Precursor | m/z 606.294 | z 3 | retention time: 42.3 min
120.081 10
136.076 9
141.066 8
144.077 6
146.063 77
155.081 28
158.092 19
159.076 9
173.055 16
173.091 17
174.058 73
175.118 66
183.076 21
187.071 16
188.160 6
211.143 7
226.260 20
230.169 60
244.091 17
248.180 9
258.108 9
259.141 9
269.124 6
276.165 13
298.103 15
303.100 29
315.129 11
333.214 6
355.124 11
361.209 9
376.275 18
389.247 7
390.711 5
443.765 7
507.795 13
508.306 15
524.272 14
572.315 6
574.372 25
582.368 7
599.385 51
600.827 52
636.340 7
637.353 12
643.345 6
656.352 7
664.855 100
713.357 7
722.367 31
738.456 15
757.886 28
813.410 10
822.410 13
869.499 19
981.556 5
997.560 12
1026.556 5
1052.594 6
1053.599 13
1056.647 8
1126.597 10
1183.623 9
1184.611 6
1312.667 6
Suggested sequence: (+42.01)-MEADGAGEQMRPLLTR
How sure: firm, 99%
Modified residues: acetylation on the N-terminus
Theoretical neutral mass: 1815.8608 Da
Share of listed intensity explained: 66%
Bond coverage: 13 of 15
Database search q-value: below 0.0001
Order not fixed by the main ion series: M10-R11, P12-L13
Peaks accounted for:
120.081 10 none
136.076 9 none
141.066 8 none
144.077 6 none
146.063 77 a1
155.081 28 none
158.092 19 y1-NH3
159.076 9 internal AD-CO
173.055 16 internal DG
173.091 17 none
174.058 73 b1
175.118 66 y1
183.076 21 none
187.071 16 internal AD
188.160 6 none
211.143 7 internal PL
226.260 20 none
230.169 60 none
244.091 17 internal ADG
248.180 9 none
258.108 9 internal EQ
259.141 9 y2-NH3
269.124 6 none
276.165 13 y2
298.103 15 none
303.100 29 b2
315.129 11 internal GEQ
333.214 6 none
355.124 11 none
361.209 9 none
376.275 18 none
389.247 7 y3
390.711 5 none
443.765 7 y7 2+
507.795 13 y8 2+
508.306 15 none
524.272 14 none
572.315 6 y9 2+
574.372 25 none
582.368 7 none
599.385 51 y5
600.827 52 y10 2+
636.340 7 y11 2+
637.353 12 none
643.345 6 none
656.352 7 none
664.855 100 y12 2+
713.357 7 y13-H2O 2+
722.367 31 y13 2+
738.456 15 y6-NH3
757.886 28 y14 2+
813.410 10 y15-H2O 2+
822.410 13 y15 2+
869.499 19 y7-NH3
981.556 5 none
997.560 12 y8-NH3
1026.556 5 none
1052.594 6 none
1053.599 13 none
1056.647 8 none
1126.597 10 y9-NH3
1183.623 9 y10-NH3
1184.611 6 none
1312.667 6 none

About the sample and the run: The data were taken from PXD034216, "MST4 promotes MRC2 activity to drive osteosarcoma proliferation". Species sampled: Homo sapiens. Recorded for this sample: strain: SaOS-2; material: osteosarcoma cells; tmt mix: MST4 overexpression and empty vector control, three replicates each. Cleaved with trypsin. The fragmentation method was HCD, and the measurements were made on Orbitrap Fusion.